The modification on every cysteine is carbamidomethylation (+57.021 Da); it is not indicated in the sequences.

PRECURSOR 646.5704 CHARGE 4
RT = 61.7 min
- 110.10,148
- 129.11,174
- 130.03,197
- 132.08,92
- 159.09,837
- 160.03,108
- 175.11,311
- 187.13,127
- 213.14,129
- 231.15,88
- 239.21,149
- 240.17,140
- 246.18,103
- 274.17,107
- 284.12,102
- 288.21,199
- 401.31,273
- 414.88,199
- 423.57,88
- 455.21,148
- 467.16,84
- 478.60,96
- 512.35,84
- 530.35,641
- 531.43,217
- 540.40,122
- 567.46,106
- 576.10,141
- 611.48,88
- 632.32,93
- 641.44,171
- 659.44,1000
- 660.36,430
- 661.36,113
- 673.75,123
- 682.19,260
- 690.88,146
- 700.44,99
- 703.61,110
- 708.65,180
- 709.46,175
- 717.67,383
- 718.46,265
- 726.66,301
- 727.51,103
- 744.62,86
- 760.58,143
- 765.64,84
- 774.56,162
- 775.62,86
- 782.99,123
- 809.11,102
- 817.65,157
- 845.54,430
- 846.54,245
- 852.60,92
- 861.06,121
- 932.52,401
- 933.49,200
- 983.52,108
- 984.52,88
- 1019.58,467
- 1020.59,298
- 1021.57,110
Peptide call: QKHSWGKDNSPDALSSWEELLR (confidence 0.99)
Modified residues: none; Matched intensity: 59%; Backbone bonds with an ion: 14 of 21; Taxon: Mus musculus; Residues the ladder does not order: Q1-K2, H3-K7, N9-S10, P11-D12
Peak labels: y1 = 175.11 | y2 = 288.21 | y3 = 401.31 | y4 = 530.35 | y5 = 659.44 | y6 = 845.54 | y7 = 932.52 | y8 = 1019.58 | y12(2+) = 708.65 | y14(2+) = 809.11 | b2(2+) = 129.11 | b7 = 852.60 | b12(2+) = 690.88 | b13(2+) = 726.66 | b14(2+) = 782.99 | y4-H2O = 512.35 | b2-H2O = 239.21 | b16-H2O(2+) = 861.06 | Imm-H = 110.10 | Imm-W = 159.09 | y4+i = 531.43 | y5+i = 660.36 | y6+i = 846.54 | y7+i = 933.49 | y8+i = 1020.59

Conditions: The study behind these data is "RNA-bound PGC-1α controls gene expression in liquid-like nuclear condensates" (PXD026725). Species sampled: Mus musculus. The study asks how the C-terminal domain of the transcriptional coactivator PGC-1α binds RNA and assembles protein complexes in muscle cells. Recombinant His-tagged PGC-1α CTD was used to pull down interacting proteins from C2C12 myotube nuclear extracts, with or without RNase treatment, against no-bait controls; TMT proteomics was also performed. Cleaved with trypsin. The fragment scans are low resolution (about ±0.5 m/z).